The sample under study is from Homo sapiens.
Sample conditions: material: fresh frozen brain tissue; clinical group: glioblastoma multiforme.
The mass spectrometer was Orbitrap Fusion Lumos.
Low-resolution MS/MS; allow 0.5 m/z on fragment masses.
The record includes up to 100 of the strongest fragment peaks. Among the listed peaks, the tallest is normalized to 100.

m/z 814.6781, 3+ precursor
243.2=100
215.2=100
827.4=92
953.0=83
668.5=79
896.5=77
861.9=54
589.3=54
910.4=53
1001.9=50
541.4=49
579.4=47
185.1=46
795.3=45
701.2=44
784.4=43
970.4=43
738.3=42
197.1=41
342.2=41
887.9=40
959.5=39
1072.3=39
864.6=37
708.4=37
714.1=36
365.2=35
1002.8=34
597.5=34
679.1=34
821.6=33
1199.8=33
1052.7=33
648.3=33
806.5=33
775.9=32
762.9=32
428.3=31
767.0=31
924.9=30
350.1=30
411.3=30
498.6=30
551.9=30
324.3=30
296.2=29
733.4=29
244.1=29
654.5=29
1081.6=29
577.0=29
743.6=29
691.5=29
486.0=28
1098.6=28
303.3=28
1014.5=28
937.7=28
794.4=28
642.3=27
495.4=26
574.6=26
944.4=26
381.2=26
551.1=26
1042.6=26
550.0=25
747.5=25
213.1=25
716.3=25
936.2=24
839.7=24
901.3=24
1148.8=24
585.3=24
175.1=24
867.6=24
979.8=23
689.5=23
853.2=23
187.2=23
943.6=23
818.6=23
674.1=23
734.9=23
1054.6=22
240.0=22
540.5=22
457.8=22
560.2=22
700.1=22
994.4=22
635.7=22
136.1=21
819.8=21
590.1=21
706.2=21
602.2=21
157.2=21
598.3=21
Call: ELVLS(+79.97)S(+79.97)PEDLTQDFEEM(+15.99)KR (confident)
Chemical formula: C97H158N24O43P2S; Theoretical neutral mass: 2441.0111 Da; Backbone bonds with an ion: 11 of 18; Species: Homo sapiens; Order taken from the database: E1-L2, P7-T11, E16-M17
Fragment annotation:
m/z 175.1: y1
m/z 303.3: y2
m/z 579.4: y4
m/z 708.4: y5
m/z 970.4: y7
m/z 1098.6: y8
m/z 550.0: y8^2+
m/z 827.4: y13^2+
m/z 994.4: y15^2+
m/z 701.2: y16^3+
m/z 243.2: b2
m/z 342.2: b3
m/z 794.4: b13^2+
m/z 157.2: y1-H2O
m/z 324.3: b3-H2O
m/z 215.2: a2
m/z 691.5: b6-H3PO4 or y5-NH3